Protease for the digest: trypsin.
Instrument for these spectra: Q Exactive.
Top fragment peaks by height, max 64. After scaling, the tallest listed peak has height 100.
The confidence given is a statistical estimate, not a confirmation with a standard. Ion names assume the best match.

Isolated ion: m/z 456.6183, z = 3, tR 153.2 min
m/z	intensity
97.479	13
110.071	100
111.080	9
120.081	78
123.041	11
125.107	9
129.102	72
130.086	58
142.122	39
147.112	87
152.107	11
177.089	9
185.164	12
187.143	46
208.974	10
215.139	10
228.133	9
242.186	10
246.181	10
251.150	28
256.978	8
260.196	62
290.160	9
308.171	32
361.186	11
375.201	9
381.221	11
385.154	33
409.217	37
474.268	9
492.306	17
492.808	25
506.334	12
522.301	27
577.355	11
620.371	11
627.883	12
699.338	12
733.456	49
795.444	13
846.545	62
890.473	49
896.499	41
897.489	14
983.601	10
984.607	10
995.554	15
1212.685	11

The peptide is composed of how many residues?
It has 12 residues.

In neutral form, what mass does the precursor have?
Result 1366.833 Da; calc: (m/z − 1.00728) × 3.

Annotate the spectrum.
y1 +K	147.112
y2 +L	260.196
y4 +FV	506.334
y5 +N	620.371
y6 +L	733.456
y7 +I	846.545
y8 +H	983.601
y8^2	492.306
y10^2 +GL	577.355
y11^2 +T	627.883
b2 +LT	215.139
b5 +GLH	522.301
y1-H2O	129.102
y1-NH3	130.086
y2-H2O	242.186
a2	187.143
int. LN	228.133
int. LH	251.150
int. GLH	308.171
int. NFV	361.186
int. LNF	375.201
int. TGLH	409.217
int. LNFV	474.268
imm H	110.071
imm F	120.081
y8 13C	984.607

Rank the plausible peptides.
LTGLHILNFVLK (firm)

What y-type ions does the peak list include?
y1, y2, y4, y5, y6, y7, y8, y10 and y11.

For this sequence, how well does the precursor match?
The calculated value is m/z 456.6185, and the resulting error is -0.4 ppm.

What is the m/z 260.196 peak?
m/z 260.196 is y2: the last 2 residues (LK), charge 1+.